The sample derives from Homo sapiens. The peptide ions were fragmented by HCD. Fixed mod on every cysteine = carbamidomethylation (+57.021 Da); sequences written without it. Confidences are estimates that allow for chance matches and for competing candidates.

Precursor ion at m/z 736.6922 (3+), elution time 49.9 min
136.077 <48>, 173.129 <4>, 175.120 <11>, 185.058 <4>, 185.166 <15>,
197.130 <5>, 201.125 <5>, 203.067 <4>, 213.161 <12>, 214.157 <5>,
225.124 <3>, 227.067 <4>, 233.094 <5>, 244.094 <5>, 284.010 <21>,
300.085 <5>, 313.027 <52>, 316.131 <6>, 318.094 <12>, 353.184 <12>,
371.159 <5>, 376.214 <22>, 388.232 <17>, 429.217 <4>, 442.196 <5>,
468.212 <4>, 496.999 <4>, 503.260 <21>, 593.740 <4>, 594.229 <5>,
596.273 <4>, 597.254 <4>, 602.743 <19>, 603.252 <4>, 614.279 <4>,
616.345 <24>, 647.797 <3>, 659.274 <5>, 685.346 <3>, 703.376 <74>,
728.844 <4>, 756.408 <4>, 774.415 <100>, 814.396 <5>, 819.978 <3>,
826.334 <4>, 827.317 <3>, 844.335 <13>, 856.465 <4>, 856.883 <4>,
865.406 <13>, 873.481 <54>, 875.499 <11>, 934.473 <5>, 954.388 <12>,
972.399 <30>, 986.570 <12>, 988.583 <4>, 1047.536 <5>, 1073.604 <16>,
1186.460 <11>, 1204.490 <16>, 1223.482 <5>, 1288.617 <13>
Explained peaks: y1 +R at 175.120, y3 +NV at 388.232, y4 +D at 503.260, y5 +L at 616.345, y6 +S at 703.376, y7 +A at 774.415, y8 +V at 873.481, y9 +L at 986.570, y10 +S at 1073.604, b5 at 614.279, b7 +DD at 844.335, b8 +Q at 972.399, y7-H2O at 756.408, y8-NH3 at 856.465, b2-NH3 at 225.124, b3-NH3 at 353.184, b4-NH3 at 468.212, b5-H2O at 596.273, b5-NH3 at 597.254, b7-H2O at 826.334, b7-NH3 at 827.317, b8-H2O at 954.388, b10-H2O at 1204.490, a2 at 214.157, int(SL-CO) at 173.129, int(LV-CO) at 185.166, int(SL) at 201.125, int(LV) at 213.161, int(QD) at 244.094, imm(Y) at 136.077
Candidates:
* QIQDEDDQYSLVASLDNVR (confidence 0.99)
Chemical formula: C92H146N26O37
Calculated monoisotopic mass: 2207.0342 Da
Explained intensity: 66%
Backbone bonds with an ion: 12 of 18
Protein match: Cell cycle checkpoint protein RAD1 (RAD1, O60671)
Position in protein: 7-25